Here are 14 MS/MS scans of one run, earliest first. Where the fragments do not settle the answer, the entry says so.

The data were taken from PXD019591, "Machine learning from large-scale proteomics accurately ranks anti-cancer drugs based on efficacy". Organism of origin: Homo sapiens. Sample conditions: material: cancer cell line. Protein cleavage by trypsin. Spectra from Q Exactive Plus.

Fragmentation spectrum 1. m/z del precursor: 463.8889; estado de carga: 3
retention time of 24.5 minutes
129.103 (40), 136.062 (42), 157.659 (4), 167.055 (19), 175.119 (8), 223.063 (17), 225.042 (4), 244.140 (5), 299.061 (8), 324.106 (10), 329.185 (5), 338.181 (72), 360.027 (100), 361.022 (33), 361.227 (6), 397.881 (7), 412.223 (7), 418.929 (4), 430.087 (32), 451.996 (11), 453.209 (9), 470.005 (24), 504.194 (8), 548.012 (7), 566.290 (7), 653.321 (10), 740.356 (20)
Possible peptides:
* RS[+79.9663]PTKSSLDYR (confidence 80%)
* RSPT[+79.9663]KSSLDYR (confidence 15%)
Too few site-determining ions to place the modification firmly.
Labelled peaks, assuming the first:
ion	m/z
y(1)	175.12
b(2)	324.11
y(2)	338.18
y(3)	453.21
b(4)-H2O	504.19
y(4)	566.29
y(5)	653.32
y(6)	740.36

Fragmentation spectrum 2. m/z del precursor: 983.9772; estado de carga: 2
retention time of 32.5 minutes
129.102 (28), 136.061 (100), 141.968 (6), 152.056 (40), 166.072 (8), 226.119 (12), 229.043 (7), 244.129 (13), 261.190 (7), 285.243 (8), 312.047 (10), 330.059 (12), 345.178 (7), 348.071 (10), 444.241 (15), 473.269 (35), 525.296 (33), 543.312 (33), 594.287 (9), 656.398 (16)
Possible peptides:
* VTDKVLTANSNPSS[+79.9663]PSAAK (confidence 40%)
* VTDKVLTANSNPS[+79.9663]SPSAAK (confidence 5%)
* VTDKVLTANS[+79.9663]NPSSPSAAK (confidence 5%)
Too few site-determining ions to place the modification firmly.
Labelled peaks, assuming the first:
ion	m/z
y(1)-H2O	129.10
int. TDK	345.18
b(4)	444.24
y(5)	473.27
b(5)-H2O	525.30
b(5)	543.31
b(6)	656.40

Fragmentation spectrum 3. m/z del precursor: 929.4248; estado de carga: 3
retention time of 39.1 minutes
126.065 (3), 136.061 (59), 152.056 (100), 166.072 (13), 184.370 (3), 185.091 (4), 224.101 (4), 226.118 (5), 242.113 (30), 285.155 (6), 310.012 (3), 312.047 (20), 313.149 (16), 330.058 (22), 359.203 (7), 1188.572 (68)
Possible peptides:
* SPGAPSAGEAEARPSPSTTPLPDSS[+79.9663]PSR (confidence 20%)
* SPGAPSAGEAEARPS[+79.9663]PSTTPLPDSSPSR (confidence 10%)
* SPGAPSAGEAEARPSPSTT[+79.9663]PLPDSSPSR (confidence 10%)
* SPGAPSAGEAEARPSPSTTPLPDS[+79.9663]SPSR (confidence 5%)
Too few site-determining ions to place the modification firmly.
Labelled peaks, assuming the first:
ion	m/z
b(2)	185.09
b(3)-H2O	224.10
int. PGA	226.12
b(3)	242.11
a(4)	285.16
b(4)	313.15
y(3)	359.20
y(24)-H3PO4++	1188.57

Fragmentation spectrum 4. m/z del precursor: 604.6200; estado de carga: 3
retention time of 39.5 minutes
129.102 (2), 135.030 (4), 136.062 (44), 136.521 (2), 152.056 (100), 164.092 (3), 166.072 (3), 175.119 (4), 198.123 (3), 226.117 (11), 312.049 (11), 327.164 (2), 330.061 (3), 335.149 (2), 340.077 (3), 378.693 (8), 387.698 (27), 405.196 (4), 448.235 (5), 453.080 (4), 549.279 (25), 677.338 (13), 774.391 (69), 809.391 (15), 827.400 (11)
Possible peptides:
* LRGQSTDS[+79.9663]LPQTIC[+57.0215]R (confidence 40%)
* LRGQS[+79.9663]TDSLPQTIC[+57.0215]R (confidence 30%)
* LRGQST[+79.9663]DSLPQTIC[+57.0215]R (confidence 25%)
Too few site-determining ions to place the modification firmly.
Labelled peaks, assuming the first:
ion	m/z
y(1)	175.12
int. PQ-CO	198.12
int. PQ	226.12
int. PQT	327.16
y(2)	335.15
y(6)-H2O++	378.69
y(6)++	387.70
y(3)	448.24
y(4)	549.28
y(5)	677.34
y(6)	774.39
b(8)-H3PO4	827.40

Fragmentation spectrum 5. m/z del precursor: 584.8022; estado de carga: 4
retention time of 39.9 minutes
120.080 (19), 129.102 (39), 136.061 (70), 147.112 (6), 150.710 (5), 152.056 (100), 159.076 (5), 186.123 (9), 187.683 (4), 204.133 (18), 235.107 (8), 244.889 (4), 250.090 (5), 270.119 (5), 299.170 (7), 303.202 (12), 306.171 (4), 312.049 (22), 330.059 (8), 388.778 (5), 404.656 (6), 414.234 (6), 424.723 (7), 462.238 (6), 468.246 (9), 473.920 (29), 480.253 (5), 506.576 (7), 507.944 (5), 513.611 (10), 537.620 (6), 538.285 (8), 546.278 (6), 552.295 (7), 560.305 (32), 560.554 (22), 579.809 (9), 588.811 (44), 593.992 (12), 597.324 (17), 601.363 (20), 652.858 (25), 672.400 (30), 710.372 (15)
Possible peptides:
* NSRPRPAS[+79.9663]LGTGKDFAGIQVGK (confidence 80%)
* NS[+79.9663]RPRPASLGTGKDFAGIQVGK (confidence 15%)
Too few site-determining ions to place the modification firmly.
Labelled peaks, assuming the first:
ion	m/z
imm(F)	120.08
y(1)-H2O	129.10
y(1)	147.11
y(2)-H2O	186.12
y(2)	204.13
int. GIQ	299.17
y(3)	303.20
b(5)++	306.17
y(4)-NH3	414.23
b(8)-H3PO4++	424.72
b(14)+++	506.58
y(11)++	560.31
b(12)-H3PO4++	588.81
y(6)	601.36
b(13)-H3PO4++	652.86
y(7)	672.40
b(14)-H3PO4++	710.37

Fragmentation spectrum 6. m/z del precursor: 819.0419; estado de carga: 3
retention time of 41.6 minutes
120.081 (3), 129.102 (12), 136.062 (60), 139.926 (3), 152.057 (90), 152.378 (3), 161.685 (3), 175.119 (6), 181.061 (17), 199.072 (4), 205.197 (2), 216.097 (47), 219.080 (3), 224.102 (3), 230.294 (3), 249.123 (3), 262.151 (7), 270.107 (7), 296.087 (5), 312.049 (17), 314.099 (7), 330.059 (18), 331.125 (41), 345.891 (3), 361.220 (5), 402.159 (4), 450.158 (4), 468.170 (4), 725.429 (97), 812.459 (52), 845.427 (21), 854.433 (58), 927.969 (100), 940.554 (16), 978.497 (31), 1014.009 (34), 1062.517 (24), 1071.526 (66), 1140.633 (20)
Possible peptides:
* SQDATFS[+79.9663]PGSEQAEKSPGPIVSR (confidence 85%)
* SQDATFSPGS[+79.9663]EQAEKSPGPIVSR (confidence 10%)
Too few site-determining ions to place the modification firmly.
Chemical formula: C100H160N29O41P
Labelled peaks, assuming the first:
ion	m/z
imm(F)	120.08
y(1)	175.12
b(2)-NH3	199.07
b(2)	216.10
int. TF	249.12
y(2)	262.15
b(3)-NH3	314.10
b(3)	331.13
y(3)	361.22
b(4)	402.16
y(7)	725.43
y(8)	812.46
y(17)-H3PO4++	854.43
y(18)-H3PO4++	927.97
y(9)	940.55
y(19)-H3PO4++	978.50
y(20)-H3PO4++	1014.01
y(21)-H3PO4++	1071.53
y(11)	1140.63

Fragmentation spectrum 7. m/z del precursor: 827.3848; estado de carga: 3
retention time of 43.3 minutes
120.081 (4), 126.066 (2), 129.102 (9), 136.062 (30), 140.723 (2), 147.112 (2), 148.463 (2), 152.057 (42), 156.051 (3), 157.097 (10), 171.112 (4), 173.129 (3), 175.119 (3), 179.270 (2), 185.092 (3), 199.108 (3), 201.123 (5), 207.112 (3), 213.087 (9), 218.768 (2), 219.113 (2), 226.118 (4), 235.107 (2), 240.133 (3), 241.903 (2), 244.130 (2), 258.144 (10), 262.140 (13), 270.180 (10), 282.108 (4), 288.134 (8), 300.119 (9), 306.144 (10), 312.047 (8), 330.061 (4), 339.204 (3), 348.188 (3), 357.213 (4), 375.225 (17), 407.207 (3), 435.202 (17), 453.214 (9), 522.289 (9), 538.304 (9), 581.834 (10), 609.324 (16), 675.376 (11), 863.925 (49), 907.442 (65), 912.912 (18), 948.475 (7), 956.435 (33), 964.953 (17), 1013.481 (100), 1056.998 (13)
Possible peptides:
* VGLSPDSPAGDRNS[+79.9663]VGSEGSVGSIR (confidence 85%)
Chemical formula: C97H163N32O42P
Labelled peaks:
ion	m/z
a(2)	129.10
b(2)	157.10
int. GL	171.11
int. LS-CO	173.13
y(1)	175.12
int. SP	185.09
int. LS	201.12
int. PD	213.09
int. PAG	226.12
int. GLS-H2O	240.13
int. VGS	244.13
int. GLS	258.14
b(3)	270.18
int. SPD-H2O	282.11
int. SPD	300.12
b(4)-H2O	339.20
b(4)	357.21
y(7)	675.38
y(18)-H3PO4++	863.93
y(19)-H3PO4++	907.44
y(18)++	912.91
y(10)	948.48
y(19)++	956.44
y(20)-H3PO4++	964.95
y(21)-H3PO4++	1013.48
y(22)-H3PO4++	1057.00

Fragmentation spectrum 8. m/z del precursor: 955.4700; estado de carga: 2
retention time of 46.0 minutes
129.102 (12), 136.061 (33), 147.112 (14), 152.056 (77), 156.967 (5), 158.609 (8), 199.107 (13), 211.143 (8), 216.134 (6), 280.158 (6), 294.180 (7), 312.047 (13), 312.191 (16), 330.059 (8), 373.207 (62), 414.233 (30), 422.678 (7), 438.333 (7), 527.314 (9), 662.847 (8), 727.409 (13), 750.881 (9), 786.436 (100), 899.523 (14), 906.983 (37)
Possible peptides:
* TPLSQS[+79.9663]MSVLPTSKPEK (confidence 35%)
* TPLSQSMS[+79.9663]VLPTSKPEK (confidence 30%)
* TPLS[+79.9663]QSMSVLPTSKPEK (confidence 20%)
Too few site-determining ions to place the modification firmly.
Labelled peaks, assuming the first:
ion	m/z
y(1)-H2O	129.10
y(1)	147.11
b(2)	199.11
int. PL	211.14
int. SK	216.13
b(3)-H2O	294.18
b(3)	312.19
y(3)	373.21
int. PTSK	414.23
y(14)-H3PO4++	750.88
y(7)	786.44
y(8)	899.52

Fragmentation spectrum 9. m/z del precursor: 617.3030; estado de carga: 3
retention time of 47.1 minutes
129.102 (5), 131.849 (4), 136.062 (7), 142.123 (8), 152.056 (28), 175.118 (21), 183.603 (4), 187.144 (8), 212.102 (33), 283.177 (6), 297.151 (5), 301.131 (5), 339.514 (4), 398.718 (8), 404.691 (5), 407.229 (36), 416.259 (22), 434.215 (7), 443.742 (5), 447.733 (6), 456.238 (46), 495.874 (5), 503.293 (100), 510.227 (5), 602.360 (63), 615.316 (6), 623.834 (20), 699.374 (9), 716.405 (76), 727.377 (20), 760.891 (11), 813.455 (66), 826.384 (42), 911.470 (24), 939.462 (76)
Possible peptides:
* LTQYHGGS[+79.9663]LPNVSQLR (confidence 90%)
* LT[+79.9663]QYHGGSLPNVSQLR (confidence 5%)
Too few site-determining ions to place the modification firmly.
Chemical formula: C77H125N24O27P
Labelled peaks, assuming the first:
ion	m/z
y(1)	175.12
a(2)	187.14
int. PN	212.10
int. YH	301.13
y(7)-NH3++	398.72
y(7)++	407.23
y(3)	416.26
y(4)	503.29
b(9)-H2O++	510.23
y(5)	602.36
y(12)-H3PO4++	623.83
y(6)-NH3	699.37
y(6)	716.41
y(7)	813.46
b(8)-H3PO4	826.38
b(9)-H3PO4	939.46

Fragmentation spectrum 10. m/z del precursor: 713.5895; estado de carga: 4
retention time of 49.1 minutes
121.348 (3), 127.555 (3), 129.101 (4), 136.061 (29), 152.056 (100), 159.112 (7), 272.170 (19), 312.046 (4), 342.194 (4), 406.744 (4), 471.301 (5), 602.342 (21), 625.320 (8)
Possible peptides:
* SVISHSVTSDMQTIEQES[+79.9663]PIMAKPR (confidence 25%)
* S[+79.9663]VISHSVTSDMQTIEQESPIMAKPR (confidence 15%)
* SVIS[+79.9663]HSVTSDMQTIEQESPIMAKPR (confidence 5%)
* SVISHSVTS[+79.9663]DMQTIEQESPIMAKPR (confidence 5%)
Too few site-determining ions to place the modification firmly.
Labelled peaks, assuming the first:
ion	m/z
a(2)	159.11
y(2)	272.17
y(7)++	406.74
y(4)	471.30
y(5)	602.34

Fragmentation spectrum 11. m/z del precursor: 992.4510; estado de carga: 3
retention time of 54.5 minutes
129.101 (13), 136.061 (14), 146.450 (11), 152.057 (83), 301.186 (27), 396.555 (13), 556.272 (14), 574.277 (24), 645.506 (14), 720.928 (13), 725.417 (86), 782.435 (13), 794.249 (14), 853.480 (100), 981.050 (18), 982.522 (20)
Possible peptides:
* TGSVQTPPDLES[+79.9663]SEEVDAAEGAPEVVGPK (confidence 25%)
* TGSVQTPPDLESS[+79.9663]EEVDAAEGAPEVVGPK (confidence 25%)
* TGSVQT[+79.9663]PPDLESSEEVDAAEGAPEVVGPK (confidence 10%)
Too few site-determining ions to place the modification firmly.
Labelled peaks, assuming the first:
ion	m/z
y(1)-H2O	129.10
y(3)	301.19
b(6)-H2O	556.27
b(6)	574.28
y(7)	725.42
y(9)	853.48
y(10)	982.52

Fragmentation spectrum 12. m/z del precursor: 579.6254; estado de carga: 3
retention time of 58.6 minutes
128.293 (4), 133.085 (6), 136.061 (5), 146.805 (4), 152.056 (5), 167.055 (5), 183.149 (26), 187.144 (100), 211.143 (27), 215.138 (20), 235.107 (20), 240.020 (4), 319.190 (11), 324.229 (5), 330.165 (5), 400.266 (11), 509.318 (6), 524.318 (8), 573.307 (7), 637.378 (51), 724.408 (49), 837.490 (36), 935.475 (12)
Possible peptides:
* TLDFDPLLSPAS[+79.9663]PKR (confidence 99%)
Chemical formula: C75H122N19O26P
Labelled peaks:
ion	m/z
int. PL-CO	183.15
a(2)	187.14
int. PL	211.14
b(2)	215.14
y(6)-H3PO4++	319.19
int. PLL	324.23
b(3)	330.17
y(3)	400.27
y(10)-H3PO4++	524.32
y(10)++	573.31
y(6)-H3PO4	637.38
y(7)-H3PO4	724.41
y(8)-H3PO4	837.49
y(8)	935.48

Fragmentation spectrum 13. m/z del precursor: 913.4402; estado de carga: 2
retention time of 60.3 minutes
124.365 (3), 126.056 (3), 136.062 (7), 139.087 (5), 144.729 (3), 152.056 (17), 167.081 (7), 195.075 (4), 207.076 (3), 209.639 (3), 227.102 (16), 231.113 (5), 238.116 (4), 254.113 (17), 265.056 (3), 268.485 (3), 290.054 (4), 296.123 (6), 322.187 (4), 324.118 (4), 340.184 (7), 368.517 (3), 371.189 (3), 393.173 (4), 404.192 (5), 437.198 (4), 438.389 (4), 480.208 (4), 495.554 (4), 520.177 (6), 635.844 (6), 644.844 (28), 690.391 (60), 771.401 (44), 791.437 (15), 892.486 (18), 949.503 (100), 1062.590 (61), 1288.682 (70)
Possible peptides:
* VSSPS[+79.9663]PELGTTPASIFR (confidence 70%)
* VSS[+79.9663]PSPELGTTPASIFR (confidence 25%)
Too few site-determining ions to place the modification firmly.
Labelled peaks, assuming the first:
ion	m/z
int. PE	227.10
int. PS[+79.9663]	265.06
y(2)	322.19
int. PEL	340.18
b(4)	371.19
b(5)-H2O	520.18
y(12)-H2O++	635.84
y(12)++	644.84
y(6)	690.39
y(15)-H3PO4++	771.40
y(7)	791.44
y(8)	892.49
y(9)	949.50
y(10)	1062.59
y(12)	1288.68

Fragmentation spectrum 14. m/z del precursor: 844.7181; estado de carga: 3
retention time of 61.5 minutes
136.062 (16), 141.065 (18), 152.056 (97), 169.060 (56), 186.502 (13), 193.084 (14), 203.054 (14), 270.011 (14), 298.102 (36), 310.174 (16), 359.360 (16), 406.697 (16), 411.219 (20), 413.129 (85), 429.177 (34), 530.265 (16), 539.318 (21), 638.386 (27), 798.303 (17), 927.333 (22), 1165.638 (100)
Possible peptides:
* [+42.0106]-S[+79.9663]GEDEQQEQTIAEDLVVTKYK (confidence 90%)
Chemical formula: C104H167N26O45P
Labelled peaks:
ion	m/z
b(2)-H3PO4	169.06
b(3)-H3PO4	298.10
y(2)	310.17
b(4)-H3PO4	413.13
y(4)	539.32
y(5)	638.39
b(7)-H3PO4	798.30
b(8)-H3PO4	927.33
y(10)	1165.64